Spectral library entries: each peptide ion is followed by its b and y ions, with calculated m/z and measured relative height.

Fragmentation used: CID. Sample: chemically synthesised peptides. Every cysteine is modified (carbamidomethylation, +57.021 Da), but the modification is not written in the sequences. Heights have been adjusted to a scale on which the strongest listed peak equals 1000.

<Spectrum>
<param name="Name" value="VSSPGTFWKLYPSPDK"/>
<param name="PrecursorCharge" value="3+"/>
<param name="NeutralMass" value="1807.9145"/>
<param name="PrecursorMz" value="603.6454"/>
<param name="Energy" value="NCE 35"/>
<peaks>
  <Peak mz="187.108" intensity="26" assignment="b_2"/>
  <Peak mz="223.616" intensity="1" assignment="y_4 2+"/>
  <Peak mz="262.140" intensity="1" assignment="y_2"/>
  <Peak mz="272.142" intensity="16" assignment="y_5 2+"/>
  <Peak mz="274.140" intensity="7" assignment="b_3"/>
  <Peak mz="353.674" intensity="11" assignment="y_6 2+"/>
  <Peak mz="359.193" intensity="10" assignment="y_3"/>
  <Peak mz="371.193" intensity="2" assignment="b_4"/>
  <Peak mz="410.216" intensity="3" assignment="y_7 2+"/>
  <Peak mz="428.214" intensity="2" assignment="b_5"/>
  <Peak mz="446.225" intensity="3" assignment="y_4"/>
  <Peak mz="474.263" intensity="10" assignment="y_8 2+"/>
  <Peak mz="529.262" intensity="15" assignment="b_6"/>
  <Peak mz="543.277" intensity="195" assignment="y_5"/>
  <Peak mz="552.298" intensity="11" assignment="b_10 2+"/>
  <Peak mz="567.303" intensity="19" assignment="y_9 2+"/>
  <Peak mz="633.830" intensity="67" assignment="b_11 2+"/>
  <Peak mz="640.837" intensity="17" assignment="y_10 2+"/>
  <Peak mz="676.330" intensity="20" assignment="b_7"/>
  <Peak mz="682.356" intensity="15" assignment="b_12 2+"/>
  <Peak mz="706.341" intensity="25" assignment="y_6"/>
  <Peak mz="725.872" intensity="3" assignment="b_13 2+"/>
  <Peak mz="768.398" intensity="563" assignment="y_13 2+"/>
  <Peak mz="774.398" intensity="11" assignment="b_14 2+"/>
  <Peak mz="811.914" intensity="1000" assignment="y_14 2+"/>
  <Peak mz="819.425" intensity="23" assignment="y_7"/>
  <Peak mz="831.912" intensity="25" assignment="b_15 2+"/>
  <Peak mz="855.430" intensity="357" assignment="y_15 2+"/>
  <Peak mz="862.409" intensity="10" assignment="b_8"/>
  <Peak mz="947.520" intensity="6" assignment="y_8"/>
  <Peak mz="990.504" intensity="3" assignment="b_9"/>
  <Peak mz="1103.588" intensity="3" assignment="b_10"/>
  <Peak mz="1133.599" intensity="1" assignment="y_9"/>
  <Peak mz="1266.652" intensity="2" assignment="b_11"/>
  <Peak mz="1280.667" intensity="1" assignment="y_10"/>
</peaks>
</Spectrum>

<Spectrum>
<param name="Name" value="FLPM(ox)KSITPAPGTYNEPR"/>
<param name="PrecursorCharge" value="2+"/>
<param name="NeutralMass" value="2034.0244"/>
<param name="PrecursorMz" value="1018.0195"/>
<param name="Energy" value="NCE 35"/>
<peaks>
  <Peak mz="358.213" intensity="2" assignment="b_3"/>
  <Peak mz="401.214" intensity="6" assignment="y_3"/>
  <Peak mz="505.248" intensity="6" assignment="b_4"/>
  <Peak mz="515.257" intensity="13" assignment="y_4"/>
  <Peak mz="516.283" intensity="4" assignment="b_9 2+"/>
  <Peak mz="551.270" intensity="3" assignment="y_10 2+"/>
  <Peak mz="600.328" intensity="1" assignment="b_11 2+"/>
  <Peak mz="601.794" intensity="1" assignment="y_11 2+"/>
  <Peak mz="628.839" intensity="4" assignment="b_12 2+"/>
  <Peak mz="633.343" intensity="8" assignment="b_5"/>
  <Peak mz="658.336" intensity="3" assignment="y_12 2+"/>
  <Peak mz="678.321" intensity="17" assignment="y_5"/>
  <Peak mz="679.363" intensity="5" assignment="b_13 2+"/>
  <Peak mz="720.375" intensity="27" assignment="b_6"/>
  <Peak mz="760.895" intensity="6" assignment="b_14 2+"/>
  <Peak mz="765.899" intensity="33" assignment="y_14 2+"/>
  <Peak mz="779.368" intensity="17" assignment="y_6"/>
  <Peak mz="817.916" intensity="5" assignment="b_15 2+"/>
  <Peak mz="833.459" intensity="83" assignment="b_7"/>
  <Peak mz="836.390" intensity="13" assignment="y_7"/>
  <Peak mz="882.437" intensity="4" assignment="b_16 2+"/>
  <Peak mz="887.943" intensity="1000" assignment="y_16 2+"/>
  <Peak mz="933.442" intensity="229" assignment="y_8"/>
  <Peak mz="934.507" intensity="204" assignment="b_8"/>
  <Peak mz="1004.480" intensity="20" assignment="y_9"/>
  <Peak mz="1031.559" intensity="1" assignment="b_9"/>
  <Peak mz="1101.532" intensity="596" assignment="y_10"/>
  <Peak mz="1102.597" intensity="287" assignment="b_10"/>
  <Peak mz="1199.649" intensity="2" assignment="b_11"/>
  <Peak mz="1202.580" intensity="345" assignment="y_11"/>
  <Peak mz="1256.671" intensity="7" assignment="b_12"/>
  <Peak mz="1315.664" intensity="100" assignment="y_12"/>
  <Peak mz="1357.718" intensity="7" assignment="b_13"/>
  <Peak mz="1402.696" intensity="203" assignment="y_13"/>
  <Peak mz="1520.782" intensity="7" assignment="b_14"/>
  <Peak mz="1530.791" intensity="29" assignment="y_14"/>
  <Peak mz="1634.825" intensity="8" assignment="b_15"/>
  <Peak mz="1677.827" intensity="5" assignment="y_15"/>
  <Peak mz="1763.867" intensity="51" assignment="b_16"/>
  <Peak mz="1774.879" intensity="10" assignment="y_16"/>
  <Peak mz="1860.920" intensity="3" assignment="b_17"/>
</peaks>
</Spectrum>

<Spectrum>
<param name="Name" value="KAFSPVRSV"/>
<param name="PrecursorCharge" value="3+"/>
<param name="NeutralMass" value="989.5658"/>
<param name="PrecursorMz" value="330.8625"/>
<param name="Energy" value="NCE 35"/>
<peaks>
  <Peak mz="118.086" intensity="41" assignment="y_1"/>
  <Peak mz="174.108" intensity="6" assignment="b_3 2+"/>
  <Peak mz="181.113" intensity="9" assignment="y_3 2+"/>
  <Peak mz="200.139" intensity="11" assignment="b_2"/>
  <Peak mz="205.118" intensity="31" assignment="y_2"/>
  <Peak mz="266.150" intensity="138" assignment="b_5 2+"/>
  <Peak mz="279.174" intensity="1000" assignment="y_5 2+"/>
  <Peak mz="315.684" intensity="367" assignment="b_6 2+"/>
  <Peak mz="322.690" intensity="476" assignment="y_6 2+"/>
  <Peak mz="347.208" intensity="70" assignment="b_3"/>
  <Peak mz="361.219" intensity="500" assignment="y_3"/>
  <Peak mz="393.735" intensity="62" assignment="b_7 2+"/>
  <Peak mz="434.240" intensity="328" assignment="b_4"/>
  <Peak mz="437.251" intensity="142" assignment="b_8 2+"/>
  <Peak mz="460.288" intensity="278" assignment="y_4"/>
  <Peak mz="531.293" intensity="158" assignment="b_5"/>
  <Peak mz="557.341" intensity="118" assignment="y_5"/>
</peaks>
</Spectrum>

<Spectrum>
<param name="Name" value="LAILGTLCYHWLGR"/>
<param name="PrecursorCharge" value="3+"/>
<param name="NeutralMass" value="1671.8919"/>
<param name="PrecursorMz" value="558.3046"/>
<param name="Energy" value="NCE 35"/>
<peaks>
  <Peak mz="173.116" intensity="3" assignment="y_3 2+"/>
  <Peak mz="175.119" intensity="1" assignment="y_1"/>
  <Peak mz="185.128" intensity="50" assignment="b_2"/>
  <Peak mz="232.140" intensity="2" assignment="y_2"/>
  <Peak mz="266.156" intensity="1" assignment="y_4 2+"/>
  <Peak mz="298.213" intensity="139" assignment="b_3"/>
  <Peak mz="334.685" intensity="5" assignment="y_5 2+"/>
  <Peak mz="345.224" intensity="3" assignment="y_3"/>
  <Peak mz="411.297" intensity="113" assignment="b_4"/>
  <Peak mz="416.217" intensity="8" assignment="y_6 2+"/>
  <Peak mz="468.318" intensity="20" assignment="b_5"/>
  <Peak mz="496.232" intensity="39" assignment="y_7 2+"/>
  <Peak mz="531.304" intensity="14" assignment="y_4"/>
  <Peak mz="552.774" intensity="13" assignment="y_8 2+"/>
  <Peak mz="569.366" intensity="6" assignment="b_6"/>
  <Peak mz="571.805" intensity="1" assignment="b_10 2+"/>
  <Peak mz="631.809" intensity="1000" assignment="y_10 2+"/>
  <Peak mz="664.845" intensity="10" assignment="b_11 2+"/>
  <Peak mz="668.363" intensity="8" assignment="y_5"/>
  <Peak mz="682.450" intensity="9" assignment="b_7"/>
  <Peak mz="688.351" intensity="557" assignment="y_11 2+"/>
  <Peak mz="721.387" intensity="2" assignment="b_12 2+"/>
  <Peak mz="749.897" intensity="1" assignment="b_13 2+"/>
  <Peak mz="831.426" intensity="6" assignment="y_6"/>
  <Peak mz="842.480" intensity="3" assignment="b_8"/>
  <Peak mz="1005.544" intensity="1" assignment="b_9"/>
  <Peak mz="1104.541" intensity="1" assignment="y_8"/>
  <Peak mz="1205.588" intensity="1" assignment="y_9"/>
</peaks>
</Spectrum>

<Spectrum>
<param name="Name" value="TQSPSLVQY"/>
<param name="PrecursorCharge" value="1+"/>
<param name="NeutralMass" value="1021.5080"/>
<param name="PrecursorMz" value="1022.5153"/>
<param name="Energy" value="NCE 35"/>
<peaks>
  <Peak mz="310.140" intensity="18" assignment="y_2"/>
  <Peak mz="317.146" intensity="10" assignment="b_3"/>
  <Peak mz="409.208" intensity="42" assignment="y_3"/>
  <Peak mz="414.198" intensity="13" assignment="b_4"/>
  <Peak mz="501.230" intensity="22" assignment="b_5"/>
  <Peak mz="522.292" intensity="24" assignment="y_4"/>
  <Peak mz="609.324" intensity="15" assignment="y_5"/>
  <Peak mz="614.314" intensity="177" assignment="b_6"/>
  <Peak mz="706.377" intensity="1000" assignment="y_6"/>
  <Peak mz="713.383" intensity="687" assignment="b_7"/>
  <Peak mz="793.409" intensity="744" assignment="y_7"/>
  <Peak mz="841.441" intensity="487" assignment="b_8"/>
  <Peak mz="921.468" intensity="5" assignment="y_8"/>
</peaks>
</Spectrum>

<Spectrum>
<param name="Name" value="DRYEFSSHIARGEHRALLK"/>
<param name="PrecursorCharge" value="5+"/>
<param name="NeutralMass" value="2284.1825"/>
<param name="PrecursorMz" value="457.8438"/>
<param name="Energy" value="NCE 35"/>
<peaks>
  <Peak mz="147.113" intensity="51" assignment="y_1"/>
  <Peak mz="187.144" intensity="117" assignment="y_3 2+"/>
  <Peak mz="200.811" intensity="50" assignment="y_5 3+"/>
  <Peak mz="218.103" intensity="5" assignment="b_3 2+"/>
  <Peak mz="260.197" intensity="28" assignment="y_2"/>
  <Peak mz="272.135" intensity="69" assignment="b_2"/>
  <Peak mz="282.624" intensity="45" assignment="b_4 2+"/>
  <Peak mz="289.512" intensity="6" assignment="y_7 3+"/>
  <Peak mz="356.158" intensity="43" assignment="b_5 2+"/>
  <Peak mz="360.553" intensity="52" assignment="y_9 3+"/>
  <Peak mz="369.243" intensity="265" assignment="y_6 2+"/>
  <Peak mz="373.281" intensity="119" assignment="y_3"/>
  <Peak mz="379.177" intensity="26" assignment="b_9 3+"/>
  <Peak mz="399.674" intensity="109" assignment="b_6 2+"/>
  <Peak mz="402.856" intensity="48" assignment="b_10 3+"/>
  <Peak mz="421.926" intensity="186" assignment="y_11 3+"/>
  <Peak mz="433.764" intensity="91" assignment="y_7 2+"/>
  <Peak mz="435.199" intensity="579" assignment="b_3"/>
  <Peak mz="443.190" intensity="228" assignment="b_7 2+"/>
  <Peak mz="444.318" intensity="156" assignment="y_4"/>
  <Peak mz="462.275" intensity="18" assignment="y_8 2+"/>
  <Peak mz="467.613" intensity="300" assignment="y_12 3+"/>
  <Peak mz="473.897" intensity="35" assignment="b_12 3+"/>
  <Peak mz="496.623" intensity="623" assignment="y_13 3+"/>
  <Peak mz="511.720" intensity="144" assignment="b_8 2+"/>
  <Peak mz="516.911" intensity="135" assignment="b_13 3+"/>
  <Peak mz="525.634" intensity="1000" assignment="y_14 3+"/>
  <Peak mz="540.325" intensity="332" assignment="y_9 2+"/>
  <Peak mz="562.597" intensity="65" assignment="b_14 3+"/>
  <Peak mz="564.241" intensity="516" assignment="b_4"/>
  <Peak mz="574.657" intensity="513" assignment="y_15 3+"/>
  <Peak mz="575.844" intensity="103" assignment="y_10 2+"/>
  <Peak mz="600.419" intensity="34" assignment="y_5"/>
  <Peak mz="603.781" intensity="35" assignment="b_10 2+"/>
  <Peak mz="614.631" intensity="30" assignment="b_15 3+"/>
  <Peak mz="617.671" intensity="35" assignment="y_16 3+"/>
  <Peak mz="632.386" intensity="74" assignment="y_11 2+"/>
  <Peak mz="638.310" intensity="36" assignment="b_16 3+"/>
  <Peak mz="672.025" intensity="30" assignment="y_17 3+"/>
  <Peak mz="700.915" intensity="16" assignment="y_12 2+"/>
  <Peak mz="710.342" intensity="5" assignment="b_12 2+"/>
  <Peak mz="711.310" intensity="97" assignment="b_5"/>
  <Peak mz="724.059" intensity="19" assignment="y_18 3+"/>
  <Peak mz="737.478" intensity="7" assignment="y_6"/>
  <Peak mz="744.431" intensity="12" assignment="y_13 2+"/>
  <Peak mz="774.863" intensity="10" assignment="b_13 2+"/>
  <Peak mz="798.342" intensity="24" assignment="b_6"/>
  <Peak mz="843.393" intensity="1" assignment="b_14 2+"/>
  <Peak mz="866.521" intensity="3" assignment="y_7"/>
  <Peak mz="885.374" intensity="12" assignment="b_7"/>
  <Peak mz="921.443" intensity="1" assignment="b_15 2+"/>
  <Peak mz="923.542" intensity="4" assignment="y_8"/>
  <Peak mz="926.003" intensity="2" assignment="y_16 2+"/>
</peaks>
</Spectrum>

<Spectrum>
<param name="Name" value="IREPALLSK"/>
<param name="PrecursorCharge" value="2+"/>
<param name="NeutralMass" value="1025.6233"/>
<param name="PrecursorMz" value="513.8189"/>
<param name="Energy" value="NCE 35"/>
<peaks>
  <Peak mz="147.113" intensity="17" assignment="y_1"/>
  <Peak mz="234.145" intensity="323" assignment="y_2"/>
  <Peak mz="248.648" intensity="1" assignment="b_4 2+"/>
  <Peak mz="266.179" intensity="3" assignment="y_5 2+"/>
  <Peak mz="270.192" intensity="49" assignment="b_2"/>
  <Peak mz="284.166" intensity="4" assignment="b_5 2+"/>
  <Peak mz="340.708" intensity="22" assignment="b_6 2+"/>
  <Peak mz="347.229" intensity="139" assignment="y_3"/>
  <Peak mz="379.226" intensity="1" assignment="y_7 2+"/>
  <Peak mz="397.250" intensity="44" assignment="b_7 2+"/>
  <Peak mz="399.235" intensity="107" assignment="b_3"/>
  <Peak mz="440.766" intensity="51" assignment="b_8 2+"/>
  <Peak mz="457.277" intensity="25" assignment="y_8 2+"/>
  <Peak mz="460.313" intensity="58" assignment="y_4"/>
  <Peak mz="496.288" intensity="97" assignment="b_4"/>
  <Peak mz="531.350" intensity="8" assignment="y_5"/>
  <Peak mz="567.325" intensity="106" assignment="b_5"/>
  <Peak mz="628.403" intensity="120" assignment="y_6"/>
  <Peak mz="680.409" intensity="497" assignment="b_6"/>
  <Peak mz="757.445" intensity="83" assignment="y_7"/>
  <Peak mz="793.493" intensity="1000" assignment="b_7"/>
  <Peak mz="880.525" intensity="392" assignment="b_8"/>
  <Peak mz="913.547" intensity="2" assignment="y_8"/>
</peaks>
</Spectrum>

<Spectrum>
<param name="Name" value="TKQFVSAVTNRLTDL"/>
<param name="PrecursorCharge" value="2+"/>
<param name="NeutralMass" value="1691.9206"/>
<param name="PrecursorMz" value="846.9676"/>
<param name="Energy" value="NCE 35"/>
<peaks>
  <Peak mz="247.129" intensity="3" assignment="y_2"/>
  <Peak mz="348.177" intensity="11" assignment="y_3"/>
  <Peak mz="358.208" intensity="91" assignment="b_3"/>
  <Peak mz="431.245" intensity="12" assignment="b_8 2+"/>
  <Peak mz="461.261" intensity="21" assignment="y_4"/>
  <Peak mz="466.264" intensity="4" assignment="y_8 2+"/>
  <Peak mz="505.277" intensity="106" assignment="b_4"/>
  <Peak mz="545.299" intensity="4" assignment="y_10 2+"/>
  <Peak mz="604.345" intensity="247" assignment="b_5"/>
  <Peak mz="616.841" intensity="52" assignment="b_11 2+"/>
  <Peak mz="617.362" intensity="81" assignment="y_5"/>
  <Peak mz="668.367" intensity="7" assignment="y_12 2+"/>
  <Peak mz="673.383" intensity="178" assignment="b_12 2+"/>
  <Peak mz="691.377" intensity="84" assignment="b_6"/>
  <Peak mz="723.907" intensity="351" assignment="b_13 2+"/>
  <Peak mz="731.405" intensity="136" assignment="y_6"/>
  <Peak mz="732.396" intensity="81" assignment="y_13 2+"/>
  <Peak mz="762.414" intensity="121" assignment="b_7"/>
  <Peak mz="781.420" intensity="1000" assignment="b_14 2+"/>
  <Peak mz="796.444" intensity="68" assignment="y_14 2+"/>
  <Peak mz="832.452" intensity="388" assignment="y_7"/>
  <Peak mz="861.483" intensity="136" assignment="b_8"/>
  <Peak mz="931.521" intensity="287" assignment="y_8"/>
  <Peak mz="962.531" intensity="73" assignment="b_9"/>
  <Peak mz="1002.558" intensity="273" assignment="y_9"/>
  <Peak mz="1076.573" intensity="32" assignment="b_10"/>
  <Peak mz="1089.590" intensity="892" assignment="y_10"/>
  <Peak mz="1188.658" intensity="295" assignment="y_11"/>
  <Peak mz="1232.675" intensity="54" assignment="b_11"/>
  <Peak mz="1335.727" intensity="327" assignment="y_12"/>
  <Peak mz="1345.759" intensity="36" assignment="b_12"/>
  <Peak mz="1446.806" intensity="77" assignment="b_13"/>
  <Peak mz="1463.785" intensity="246" assignment="y_13"/>
  <Peak mz="1561.833" intensity="1" assignment="b_14"/>
</peaks>
</Spectrum>